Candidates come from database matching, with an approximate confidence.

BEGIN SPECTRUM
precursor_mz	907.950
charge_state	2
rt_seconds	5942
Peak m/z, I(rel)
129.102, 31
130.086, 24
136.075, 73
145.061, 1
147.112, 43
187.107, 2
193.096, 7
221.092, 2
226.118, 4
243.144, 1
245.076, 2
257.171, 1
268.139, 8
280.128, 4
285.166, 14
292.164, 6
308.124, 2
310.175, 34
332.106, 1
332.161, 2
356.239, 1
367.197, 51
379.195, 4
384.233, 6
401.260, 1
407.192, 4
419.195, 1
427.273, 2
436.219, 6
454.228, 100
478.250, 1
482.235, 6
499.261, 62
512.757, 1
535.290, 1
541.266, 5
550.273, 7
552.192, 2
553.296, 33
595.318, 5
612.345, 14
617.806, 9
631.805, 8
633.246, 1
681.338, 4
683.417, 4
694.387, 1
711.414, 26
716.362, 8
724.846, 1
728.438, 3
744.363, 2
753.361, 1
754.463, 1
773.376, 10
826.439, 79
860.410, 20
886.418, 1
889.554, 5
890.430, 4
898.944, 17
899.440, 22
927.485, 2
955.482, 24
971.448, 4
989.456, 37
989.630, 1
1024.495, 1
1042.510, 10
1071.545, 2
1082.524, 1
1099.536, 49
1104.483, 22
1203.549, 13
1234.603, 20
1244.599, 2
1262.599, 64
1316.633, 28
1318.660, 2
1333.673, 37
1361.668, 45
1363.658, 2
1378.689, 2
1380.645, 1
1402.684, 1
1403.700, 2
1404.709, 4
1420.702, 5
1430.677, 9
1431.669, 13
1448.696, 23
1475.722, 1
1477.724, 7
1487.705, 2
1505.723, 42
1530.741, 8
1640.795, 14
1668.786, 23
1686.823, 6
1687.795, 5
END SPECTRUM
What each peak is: {"147.11": "y1+ +K", "310.18": "y2+ +Y", "367.20": "y3+ +G", "454.23": "y4+ +S", "553.30": "y5+ +V", "716.36": "y6+ +Y", "773.38": "y7+ +G", "860.41": "y8+ +S", "989.46": "y9+ +E", "1104.48": "y10+ +D", "1203.55": "y11+ +V", "1316.63": "y12+ +L", "1431.67": "y13+ +D", "1530.74": "y14+ +V", "1686.82": "y15+ +R", "285.17": "b3+ +AGR", "384.23": "b4+ +V", "499.26": "b5+ +D", "612.35": "b6+ +L", "711.41": "b7+ +V", "826.44": "b8+ +D", "955.48": "b9+ +E", "478.25": "b9++", "1042.51": "b10+ +S", "1099.54": "b11+ +G", "550.27": "b11++", "1262.60": "b12+ +Y", "631.81": "b12++", "1361.67": "b13+ +V", "681.34": "b13++", "1448.70": "b14+ +S", "724.85": "b14++", "1505.72": "b15+ +G", "753.36": "b15++", "1668.79": "b16+ +Y", "129.10": "y1-H2O+", "130.09": "y1-NH3+", "292.16": "y2-H2O+", "436.22": "y4-H2O+", "535.29": "y5-H2O+", "971.45": "y9-H2O+", "268.14": "b3-NH3+", "482.24": "b5-NH3+", "595.32": "b6-NH3+", "694.39": "b7-NH3+", "1024.50": "b10-H2O+", "512.76": "b10-H2O++", "541.27": "b11-H2O++", "1244.60": "b12-H2O+", "1430.68": "b14-H2O+", "1487.71": "b15-H2O+", "744.36": "b15-H2O++", "257.17": "a3+", "356.24": "a4+", "683.42": "a7+", "927.49": "a9+", "1071.55": "a11+", "1234.60": "a12+", "1333.67": "a13+", "1420.70": "a14+", "1477.72": "a15+", "1640.80": "a16+", "898.94": "precursor-H2O++", "899.44": "precursor-NH3++", "145.06": "internal-SG", "187.11": "internal-VS", "193.10": "internal-GY-CO", "221.09": "internal-GY", "245.08": "internal-DE", "308.12": "internal-SGY", "332.11": "internal-DES", "407.19": "internal-SGYV", "136.08": "Y immonium"}
Peptide: AGRVDLVDESGYVSGYK - 99%
Chemical formula: C79H123N21O28 | Calculated monoisotopic mass: 1813.8846 Da | Cleavages seen: 15 of 16 | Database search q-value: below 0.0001 | Measured neutral mass: 1813.885 Da

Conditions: Species listed for the study: Macaca mulatta and Rattus norvegicus. Enzyme: trypsin. The spectra were recorded on Q Exactive.